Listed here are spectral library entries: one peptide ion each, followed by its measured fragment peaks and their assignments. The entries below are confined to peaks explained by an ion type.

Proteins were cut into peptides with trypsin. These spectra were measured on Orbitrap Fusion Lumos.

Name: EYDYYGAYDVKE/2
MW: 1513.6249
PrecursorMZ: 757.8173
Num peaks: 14
136.075 999 immonium Y
258.143 201 y2-H2O
265.116 368 a2
275.101 183 b2-H2O
276.154 146 y2
375.222 129 y3
390.126 200 b3-H2O
407.152 112 int. GAYD
408.138 78 b3
490.248 94 y4
653.306 133 y5
781.363 307 y7
944.426 226 y8
1222.516 96 y10
P(correct): 0.99